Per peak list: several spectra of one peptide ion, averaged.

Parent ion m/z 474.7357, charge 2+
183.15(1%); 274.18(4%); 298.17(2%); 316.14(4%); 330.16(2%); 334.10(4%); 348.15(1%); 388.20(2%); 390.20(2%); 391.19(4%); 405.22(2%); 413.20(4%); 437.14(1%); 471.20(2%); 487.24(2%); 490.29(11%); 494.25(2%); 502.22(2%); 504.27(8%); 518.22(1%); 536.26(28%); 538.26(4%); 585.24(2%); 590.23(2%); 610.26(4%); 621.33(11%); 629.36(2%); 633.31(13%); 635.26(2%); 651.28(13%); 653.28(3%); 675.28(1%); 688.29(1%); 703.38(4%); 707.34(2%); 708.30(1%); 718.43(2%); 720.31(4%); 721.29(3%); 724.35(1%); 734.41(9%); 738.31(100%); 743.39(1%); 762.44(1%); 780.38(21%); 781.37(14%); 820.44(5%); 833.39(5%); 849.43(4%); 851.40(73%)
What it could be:
1) PLSDMMVR (99%)
Modifications: none | Formula: C39H69N11O12S2 | Theoretical neutral mass: 947.4569 Da | Share of listed intensity explained: 62% | Stretches of unproven order: V7-R8
Ion assignments:
- 274.18: y2
- 405.22: y3
- 536.26: y4
- 651.28: y5
- 738.31: y6
- 851.40: y7
- 298.17: b3
- 413.20: b4
- 388.20: y3-NH3
- 720.31: y6-H2O
- 721.29: y6-NH3
- 833.39: y7-H2O
- 183.15: a2
- 334.10: internal-SDM

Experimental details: This one is from Zea mays. Which fragmentation method? CID.